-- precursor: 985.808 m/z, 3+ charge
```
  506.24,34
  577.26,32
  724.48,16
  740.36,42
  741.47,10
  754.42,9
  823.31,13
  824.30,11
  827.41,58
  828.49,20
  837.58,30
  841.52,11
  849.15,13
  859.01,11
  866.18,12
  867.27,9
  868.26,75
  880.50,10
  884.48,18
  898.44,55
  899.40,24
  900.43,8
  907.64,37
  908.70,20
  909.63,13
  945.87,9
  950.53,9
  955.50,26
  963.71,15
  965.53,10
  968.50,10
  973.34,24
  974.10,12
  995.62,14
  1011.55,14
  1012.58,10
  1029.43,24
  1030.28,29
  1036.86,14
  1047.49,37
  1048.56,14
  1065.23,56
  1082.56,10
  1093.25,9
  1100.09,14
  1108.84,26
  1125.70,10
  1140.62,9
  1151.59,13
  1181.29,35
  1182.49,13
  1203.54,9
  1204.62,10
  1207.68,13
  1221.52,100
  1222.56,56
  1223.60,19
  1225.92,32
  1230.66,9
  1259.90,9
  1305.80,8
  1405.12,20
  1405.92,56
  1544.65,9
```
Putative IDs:
  EGILNDEIYC[Propionamide]PPETSVLLASYAC[Carbamidomethyl]QAK	uncertain, 40%
Measured neutral mass: 2954.402 Da
Fragment matches:
mz,ion
506.24,y4+
577.26,y5+
740.36,y6+
741.47,y6+ M+1
823.31,b14++
827.41,y7+
828.49,y7+ M+1
868.26,y16++
884.48,b8+
898.44,y8+
899.40,y8+ M+1
907.64,b16-H2O++
1011.55,y9+
1012.58,y9+ M+1
1029.43,b18++ or b9-H2O+
1047.49,b9+
1048.56,b9+ M+1
1065.23,b19++
1093.25,y19++
1108.84,b20++
1181.29,b21-H2O++
1203.54,b10-H2O+
1221.52,b10+
1222.56,b10+ M+1
1223.60,y11+
1225.92,b22++
1305.80,b23++
1405.12,b25++
1544.65,b13+

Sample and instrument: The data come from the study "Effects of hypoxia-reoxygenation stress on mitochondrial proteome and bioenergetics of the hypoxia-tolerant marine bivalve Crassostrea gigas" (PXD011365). Species: Magallana gigas. Sample details: material: gill mitochondria; extract: phosphoprotein-enriched mitochondrial proteins. Protease: trypsin. MS/MS fragmentation: CID. Fragment masses are of low resolution, good to about 0.5 m/z.